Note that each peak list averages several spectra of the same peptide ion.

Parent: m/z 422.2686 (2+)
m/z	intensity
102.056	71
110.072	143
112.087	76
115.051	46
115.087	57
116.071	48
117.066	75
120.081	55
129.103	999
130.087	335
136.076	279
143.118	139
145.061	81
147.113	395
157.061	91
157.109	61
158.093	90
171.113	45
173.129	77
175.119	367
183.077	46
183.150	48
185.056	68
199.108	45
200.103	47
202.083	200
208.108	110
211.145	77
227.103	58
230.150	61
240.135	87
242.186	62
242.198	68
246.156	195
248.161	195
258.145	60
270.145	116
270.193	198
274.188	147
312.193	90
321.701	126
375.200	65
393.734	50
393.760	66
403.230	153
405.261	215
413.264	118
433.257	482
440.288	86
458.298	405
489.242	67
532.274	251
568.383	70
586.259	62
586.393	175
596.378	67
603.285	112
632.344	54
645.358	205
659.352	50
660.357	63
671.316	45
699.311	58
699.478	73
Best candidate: GSLKPLTK
Certainty: high, 99%
Mods: none; Elemental formula: C38H70N10O11; Theoretical neutral mass: 842.5226 Da; Explained intensity: 40%; Bond coverage: 6 of 7; Residues the ladder does not order: P5-L6
Fragment assignments:
129.103  y1-H2O
458.298  y4
147.113  y1
130.087  y1-NH3
248.161  y2
586.393  y5
413.264  precursor-H2O++
312.193  int. PLT
240.135  b3-H2O
440.288  y4-H2O
145.061  b2
117.066  a2
699.478  y6
568.383  y5-H2O
596.378  b6
393.760  y7++
230.150  a3
258.145  b3

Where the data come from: The sample originates from Escherichia coli. Spectra were acquired by HCD fragmentation.